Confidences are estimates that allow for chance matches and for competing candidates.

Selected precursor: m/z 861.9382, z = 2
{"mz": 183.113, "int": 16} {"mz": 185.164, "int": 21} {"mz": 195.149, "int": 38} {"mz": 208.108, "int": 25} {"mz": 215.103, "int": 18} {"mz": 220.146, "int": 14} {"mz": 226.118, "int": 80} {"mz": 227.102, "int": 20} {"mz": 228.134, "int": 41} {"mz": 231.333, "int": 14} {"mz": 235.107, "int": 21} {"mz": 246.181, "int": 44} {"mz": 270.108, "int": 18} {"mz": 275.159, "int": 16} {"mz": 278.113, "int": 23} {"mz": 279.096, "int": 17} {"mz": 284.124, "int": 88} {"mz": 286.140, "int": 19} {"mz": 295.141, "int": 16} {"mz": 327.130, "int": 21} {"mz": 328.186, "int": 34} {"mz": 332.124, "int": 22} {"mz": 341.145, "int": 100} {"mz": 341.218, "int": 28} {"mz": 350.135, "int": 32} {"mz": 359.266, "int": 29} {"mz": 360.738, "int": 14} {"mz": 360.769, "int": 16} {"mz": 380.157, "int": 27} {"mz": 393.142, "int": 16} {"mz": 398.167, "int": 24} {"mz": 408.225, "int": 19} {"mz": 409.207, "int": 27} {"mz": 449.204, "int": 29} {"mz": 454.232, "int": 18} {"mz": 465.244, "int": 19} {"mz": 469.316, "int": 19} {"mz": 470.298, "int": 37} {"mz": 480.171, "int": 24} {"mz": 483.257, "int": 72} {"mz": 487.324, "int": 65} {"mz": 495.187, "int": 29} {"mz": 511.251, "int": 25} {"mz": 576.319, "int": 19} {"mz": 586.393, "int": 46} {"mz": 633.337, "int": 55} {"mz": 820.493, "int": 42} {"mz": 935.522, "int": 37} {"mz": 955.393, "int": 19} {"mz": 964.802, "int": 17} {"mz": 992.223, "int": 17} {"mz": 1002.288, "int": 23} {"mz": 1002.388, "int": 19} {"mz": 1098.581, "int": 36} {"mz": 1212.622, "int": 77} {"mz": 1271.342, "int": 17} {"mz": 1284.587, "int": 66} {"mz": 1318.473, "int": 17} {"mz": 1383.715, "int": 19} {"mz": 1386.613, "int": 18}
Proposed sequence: GPADGINYDSFVQLVK (confidence 99%)
Formula: C78H119N19O25; Mass error: -0.3 ppm; Intensity explained: 58%; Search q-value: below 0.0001; Source protein: Hydrogenase/sulfur reductase, delta subunit (hydD, Q8KB96); Residues: 213-228; Measured neutral mass: 1721.862 Da
Assignments: b3-H2O (208.11), b3 (226.12), y2 (246.18), int(PAD) (284.12), int(DGI) (286.14), int(DSF-H2O) (332.12), b4 (341.15), int(VQL) (341.22), int(DSF) (350.14), y3 (359.27), b5-H2O (380.16), int(NYD) (393.14), b5 (398.17), int(DSFV) (449.20), int(PADGI) (454.23), y4-H2O (469.32), y4-NH3 (470.30), int(NYDS) (480.17), a6 (483.26), y4 (487.32), b6 (511.25), y5 (586.39), y7 (820.49), y8 (935.52), y9 (1098.58), y10 (1212.62)

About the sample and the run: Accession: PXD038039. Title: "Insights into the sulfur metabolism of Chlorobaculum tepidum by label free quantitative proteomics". The sample under study is from Chlorobaculum tepidum TLS. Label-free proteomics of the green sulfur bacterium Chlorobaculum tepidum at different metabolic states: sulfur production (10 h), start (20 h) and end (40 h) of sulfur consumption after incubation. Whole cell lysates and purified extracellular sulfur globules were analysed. Recorded for this sample: material: whole cell lysate; time: 40 hours post incubation. The digest was prepared with trypsin. Fragmentation by HCD.